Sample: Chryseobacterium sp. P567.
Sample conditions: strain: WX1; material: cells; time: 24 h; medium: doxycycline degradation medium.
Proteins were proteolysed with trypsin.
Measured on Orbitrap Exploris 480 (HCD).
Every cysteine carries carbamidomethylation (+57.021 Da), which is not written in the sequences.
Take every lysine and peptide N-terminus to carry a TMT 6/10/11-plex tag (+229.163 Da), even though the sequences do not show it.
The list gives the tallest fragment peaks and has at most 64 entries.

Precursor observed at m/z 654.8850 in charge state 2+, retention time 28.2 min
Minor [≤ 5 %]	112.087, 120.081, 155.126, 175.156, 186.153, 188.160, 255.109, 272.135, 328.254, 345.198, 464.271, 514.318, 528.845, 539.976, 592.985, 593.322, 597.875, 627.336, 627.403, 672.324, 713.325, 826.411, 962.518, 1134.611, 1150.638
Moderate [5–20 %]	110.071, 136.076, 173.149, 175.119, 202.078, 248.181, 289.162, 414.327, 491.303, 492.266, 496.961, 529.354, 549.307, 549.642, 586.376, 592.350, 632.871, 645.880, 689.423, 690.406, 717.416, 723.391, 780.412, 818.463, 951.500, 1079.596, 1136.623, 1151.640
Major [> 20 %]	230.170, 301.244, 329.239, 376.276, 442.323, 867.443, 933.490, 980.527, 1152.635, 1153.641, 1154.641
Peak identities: {"376.276": "y1", "491.303": "y2", "592.350": "y3", "723.391": "y4", "780.412": "y5", "867.443": "y6", "980.527": "y7", "329.239": "b1", "442.323": "b2", "529.354": "b3", "586.376": "b4", "717.416": "b5", "818.463": "b6", "933.490": "b7", "962.518": "y7-18", "301.244": "a1", "414.327": "a2", "689.423": "a5", "645.880": "parent-18^2", "230.170": "whole tag"}
Peptide matches:
* VLSGMTDK (0.99)
Mods: only the fixed ones
Elemental formula: C51[13C]8H103N11[15N]2O17S
Precursor error: +2.3 ppm
Share of listed intensity explained: 54%
Cleavages seen: 7 of 7
Measured neutral mass: 1307.755 Da
Order not shown by the fragments: none